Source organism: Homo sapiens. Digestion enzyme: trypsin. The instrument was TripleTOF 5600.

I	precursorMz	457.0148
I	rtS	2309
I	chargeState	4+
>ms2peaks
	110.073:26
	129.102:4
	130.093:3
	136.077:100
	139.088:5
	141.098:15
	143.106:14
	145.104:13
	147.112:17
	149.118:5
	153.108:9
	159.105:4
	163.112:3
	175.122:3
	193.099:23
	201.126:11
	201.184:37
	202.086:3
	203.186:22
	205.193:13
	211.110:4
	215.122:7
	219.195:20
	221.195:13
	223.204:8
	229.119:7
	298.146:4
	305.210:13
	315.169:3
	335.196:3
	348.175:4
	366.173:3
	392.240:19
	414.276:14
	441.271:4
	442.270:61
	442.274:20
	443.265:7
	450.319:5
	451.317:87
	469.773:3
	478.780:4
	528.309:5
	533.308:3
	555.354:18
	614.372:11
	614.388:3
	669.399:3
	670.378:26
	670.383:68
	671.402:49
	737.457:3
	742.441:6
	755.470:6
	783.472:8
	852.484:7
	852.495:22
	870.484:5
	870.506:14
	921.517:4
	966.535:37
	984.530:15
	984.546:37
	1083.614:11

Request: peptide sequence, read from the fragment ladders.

The precursor sits at m/z 457.0148 with charge 4+, so the neutral mass is 1824.030 Da.

y ions: C-terminus first, starting mass water plus a proton (19.018):
y1 451.317: +432.299 = K(+304.21)
y2 614.388: +163.071 = Y
y3 671.402: +57.014 = G
y4 742.441: +71.039 = A
What remains between the final y ion and the whole peptide (MH+)? 1082.60 = residues not identified by this step

b ions read from the N-terminal end; the starting point is a proton (1.007):
b1 442.270: +441.263 = H with the terminal +304.21
b2 555.354: +113.084 = L/I
b3 670.383: +115.029 = D
b4 783.472: +113.089 = L/I
b5 870.506: +87.034 = S
b6 984.546: +114.040 = N
b7 1083.614: +99.068 = V

The matched sequence, [iTRAQ8plex]-HLDLSNVAGYK[iTRAQ8plex], has a theoretical mass of 1824.036 Da. The ladders do not distinguish L from I.

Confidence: 0.99
Fragment matches:
- 136.077: immonium Y
- 451.317: y1
- 670.383: b3
- 442.270: b1
- 671.402: y3
- 966.535: b6-H2O
- 984.546: b6
- 110.073: immonium H
- 392.240: b4²⁺
- 555.354: b2
- 414.276: a1
- 870.506: b5
- 1083.614: b7
- 783.472: b4
- 852.484: b5-H2O
- 229.119: int. LD
- 742.441: y4
- 755.470: a4
- 469.773: y6-NH3²⁺
- 315.169: int. LSN
- 533.308: b7-H2O²⁺
- 614.388: y2